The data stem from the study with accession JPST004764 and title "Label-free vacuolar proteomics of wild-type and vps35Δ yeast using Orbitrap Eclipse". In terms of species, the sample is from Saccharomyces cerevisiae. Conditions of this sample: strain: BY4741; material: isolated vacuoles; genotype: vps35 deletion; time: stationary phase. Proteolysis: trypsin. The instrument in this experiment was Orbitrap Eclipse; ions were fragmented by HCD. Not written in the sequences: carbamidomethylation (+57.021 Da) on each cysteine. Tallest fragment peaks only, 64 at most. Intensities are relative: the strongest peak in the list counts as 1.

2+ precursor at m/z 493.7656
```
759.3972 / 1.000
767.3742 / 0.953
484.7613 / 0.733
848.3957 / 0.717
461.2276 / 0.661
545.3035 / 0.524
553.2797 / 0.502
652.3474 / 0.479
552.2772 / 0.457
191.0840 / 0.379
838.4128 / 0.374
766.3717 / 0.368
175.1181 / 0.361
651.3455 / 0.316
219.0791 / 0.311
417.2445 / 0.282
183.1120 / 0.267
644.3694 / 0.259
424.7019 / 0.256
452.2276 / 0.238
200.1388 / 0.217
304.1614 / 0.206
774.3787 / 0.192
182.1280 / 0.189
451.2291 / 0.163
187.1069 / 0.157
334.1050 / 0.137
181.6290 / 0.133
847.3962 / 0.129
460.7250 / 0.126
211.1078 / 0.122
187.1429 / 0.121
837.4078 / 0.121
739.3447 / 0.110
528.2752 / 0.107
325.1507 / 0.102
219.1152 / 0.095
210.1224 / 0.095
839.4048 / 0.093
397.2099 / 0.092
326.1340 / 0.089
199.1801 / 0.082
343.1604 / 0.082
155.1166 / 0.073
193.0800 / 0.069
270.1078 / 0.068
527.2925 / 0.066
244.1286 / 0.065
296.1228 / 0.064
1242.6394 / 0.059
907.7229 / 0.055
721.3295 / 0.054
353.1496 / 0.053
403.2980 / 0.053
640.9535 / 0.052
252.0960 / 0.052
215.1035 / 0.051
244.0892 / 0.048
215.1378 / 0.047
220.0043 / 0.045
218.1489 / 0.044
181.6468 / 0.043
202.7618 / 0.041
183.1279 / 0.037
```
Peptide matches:
1. QVDVQLER, near certain, 99%
Mods: none | Elemental formula: C41H71N13O15 | Monoisotopic mass: 985.5193 Da | Backbone bonds with an ion: 6 of 7 | Order taken from the database: Q1-V2
Assignments: y1+ (175.1181) | a2+ (200.1388) | b2-H2O+ (210.1224) | b2-NH3+ (211.1078) | y2+ (304.1614) | b3-H2O+ (325.1507) | b3-NH3+ (326.1340) | b3+ (343.1604) | y3+ (417.2445) | precursor-H2O++ (484.7613) | y4-H2O+ (527.2925) | y4-NH3+ (528.2752) | y4+ (545.3035) | b5-H2O+ (552.2772) | y5+ (644.3694) | y6+ (759.3972)
Probable second peptide in the scan: M[Oxidation]ADVTFER, charge 2, m/z 492.73; its peaks: b2+ (219.0791) | b3+ (334.1050) | y3+ (451.2291) | y5+ (651.3455) | y6+ (766.3717) | y7+ (837.4078)